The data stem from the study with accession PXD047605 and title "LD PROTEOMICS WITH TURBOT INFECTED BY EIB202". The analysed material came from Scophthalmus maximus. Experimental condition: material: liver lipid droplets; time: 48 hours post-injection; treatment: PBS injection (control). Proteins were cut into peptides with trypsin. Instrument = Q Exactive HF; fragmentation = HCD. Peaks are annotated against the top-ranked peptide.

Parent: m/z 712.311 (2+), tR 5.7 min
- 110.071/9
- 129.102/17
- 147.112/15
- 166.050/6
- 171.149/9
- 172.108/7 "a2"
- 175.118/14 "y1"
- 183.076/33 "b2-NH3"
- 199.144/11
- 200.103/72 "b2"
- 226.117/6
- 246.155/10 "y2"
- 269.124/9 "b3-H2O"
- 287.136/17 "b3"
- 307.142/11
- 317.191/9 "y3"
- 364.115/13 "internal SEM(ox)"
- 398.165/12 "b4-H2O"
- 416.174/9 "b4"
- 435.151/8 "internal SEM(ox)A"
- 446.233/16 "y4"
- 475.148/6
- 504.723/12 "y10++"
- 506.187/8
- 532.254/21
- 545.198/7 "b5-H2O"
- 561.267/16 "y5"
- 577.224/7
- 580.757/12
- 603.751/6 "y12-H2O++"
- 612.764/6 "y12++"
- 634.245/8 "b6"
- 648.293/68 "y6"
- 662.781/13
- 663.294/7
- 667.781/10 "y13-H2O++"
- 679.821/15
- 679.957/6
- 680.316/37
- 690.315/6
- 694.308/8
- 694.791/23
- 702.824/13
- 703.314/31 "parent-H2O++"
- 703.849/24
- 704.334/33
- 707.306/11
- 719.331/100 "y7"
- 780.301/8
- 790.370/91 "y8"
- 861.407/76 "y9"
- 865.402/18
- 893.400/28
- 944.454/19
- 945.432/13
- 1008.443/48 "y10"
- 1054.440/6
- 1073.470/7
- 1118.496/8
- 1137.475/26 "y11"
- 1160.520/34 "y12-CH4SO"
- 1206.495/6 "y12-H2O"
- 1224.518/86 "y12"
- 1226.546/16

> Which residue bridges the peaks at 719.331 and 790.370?
The spacing comes out at 71.039. That corresponds to alanine (A), residue mass 71.037.

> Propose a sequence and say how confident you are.
* AQSEM(ox)AAASDEAAR: 99%

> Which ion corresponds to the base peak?
m/z 719.331 is due to y7, that is, the last 7 residues (ASDEAAR), charge 1+.

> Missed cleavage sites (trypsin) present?
No missed sites.